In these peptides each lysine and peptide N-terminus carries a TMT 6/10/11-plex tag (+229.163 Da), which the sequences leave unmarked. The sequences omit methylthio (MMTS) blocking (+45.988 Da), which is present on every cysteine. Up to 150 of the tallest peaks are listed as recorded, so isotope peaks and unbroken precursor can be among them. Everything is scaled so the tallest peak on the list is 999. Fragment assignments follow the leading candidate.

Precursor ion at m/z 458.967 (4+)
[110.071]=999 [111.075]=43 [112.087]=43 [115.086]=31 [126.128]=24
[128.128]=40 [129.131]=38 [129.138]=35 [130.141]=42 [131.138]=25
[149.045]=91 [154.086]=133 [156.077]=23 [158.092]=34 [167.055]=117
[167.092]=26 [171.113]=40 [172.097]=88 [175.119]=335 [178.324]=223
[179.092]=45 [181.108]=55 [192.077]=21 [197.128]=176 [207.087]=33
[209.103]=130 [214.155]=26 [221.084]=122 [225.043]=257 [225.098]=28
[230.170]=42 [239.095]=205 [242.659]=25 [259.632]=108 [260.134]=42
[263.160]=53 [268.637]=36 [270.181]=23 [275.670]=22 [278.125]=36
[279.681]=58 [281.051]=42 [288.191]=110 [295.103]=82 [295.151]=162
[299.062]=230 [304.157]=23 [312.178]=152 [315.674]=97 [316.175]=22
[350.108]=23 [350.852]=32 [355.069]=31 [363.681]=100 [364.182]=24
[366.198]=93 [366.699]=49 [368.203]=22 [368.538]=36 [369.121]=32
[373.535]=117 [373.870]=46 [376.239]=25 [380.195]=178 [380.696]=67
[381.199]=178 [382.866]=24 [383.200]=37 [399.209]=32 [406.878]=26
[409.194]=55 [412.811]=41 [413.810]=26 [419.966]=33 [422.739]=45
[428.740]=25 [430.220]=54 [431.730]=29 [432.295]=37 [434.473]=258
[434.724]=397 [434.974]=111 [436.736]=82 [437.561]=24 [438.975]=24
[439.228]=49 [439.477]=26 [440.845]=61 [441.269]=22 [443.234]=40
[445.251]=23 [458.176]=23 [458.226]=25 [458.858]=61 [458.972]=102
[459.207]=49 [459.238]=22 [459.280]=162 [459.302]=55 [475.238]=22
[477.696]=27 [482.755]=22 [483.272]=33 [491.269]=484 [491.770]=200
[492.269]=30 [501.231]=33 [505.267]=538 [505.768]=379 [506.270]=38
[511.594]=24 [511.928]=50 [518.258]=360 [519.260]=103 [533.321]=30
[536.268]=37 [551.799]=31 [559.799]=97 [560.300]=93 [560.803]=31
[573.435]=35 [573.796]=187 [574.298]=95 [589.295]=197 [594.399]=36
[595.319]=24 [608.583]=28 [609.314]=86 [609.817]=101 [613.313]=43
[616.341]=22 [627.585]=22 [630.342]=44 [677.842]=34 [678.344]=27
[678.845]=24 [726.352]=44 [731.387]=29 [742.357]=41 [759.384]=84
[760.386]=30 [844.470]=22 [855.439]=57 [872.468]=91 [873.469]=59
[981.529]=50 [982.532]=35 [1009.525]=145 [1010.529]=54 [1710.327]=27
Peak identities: y1 (175.12), y2 (312.18), b3 (630.34), b3++ (315.67), b4 (759.38), b4++ (380.20), b5 (872.47), b5++ (436.74), b6 (1009.53), b6++ (505.27), b7++ (573.80), b7+++ (382.87), b8++ (609.31), b9++ (677.84), y1-NH3 (158.09), y2-NH3 (295.15), y3-H3PO4 (381.20), y4-H3PO4 (518.26), y4-H3PO4++ (259.63), y5-H3PO4 (589.30), y6-H3PO4 (726.35), y6-H3PO4++ (363.68), b3-NH3 (613.31), b4-NH3 (742.36), b5-NH3 (855.44), a4 (731.39), a5 (844.47), a6 (981.53), precursor-H3PO4++++ (434.47), internal HA-CO (181.11), internal HA (209.10), immonium H (110.07), immonium R-NH3 (112.09), tag ion (230.17), tag reporter (126.13), tag reporter (128.13), tag reporter (129.13), tag reporter (129.14), tag reporter (130.14), tag reporter (131.14), immonium H isotope (111.08), y4-H3PO4++ isotope (260.13), b3++ isotope (316.18), y6-H3PO4++ isotope (364.18), b4++ isotope (380.70), precursor-H3PO4++++ isotope (434.72), precursor-H3PO4++++ 2nd isotope (434.97), b6++ isotope (505.77), b6++ 2nd isotope (506.27), y4-H3PO4 isotope (519.26), b7++ isotope (574.30), b8++ isotope (609.82), b9++ isotope (678.34), b9++ 2nd isotope (678.85), b4 isotope (760.39), b5 isotope (873.47), a6 isotope (982.53), b6 isotope (1010.53)
Best candidate: ERDELHHAHS[Phospho]HR
Conf.: near certain
Bonds covered: 9 of 11
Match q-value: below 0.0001
Observed mass: 1831.839 Da
Residues whose order the peaks leave open: E1-D3

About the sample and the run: This sample is of Mus musculus origin. Sample conditions: strain: C57BL/6J; material: quadriceps muscle; extract: TiO2 phosphopeptide enrichment (acetyl-lysine flow-through); sex: female; mixed groups: young, aged, aged + Corylin, pooled reference. Digestion protease: trypsin. Instrument: Orbitrap Fusion Lumos.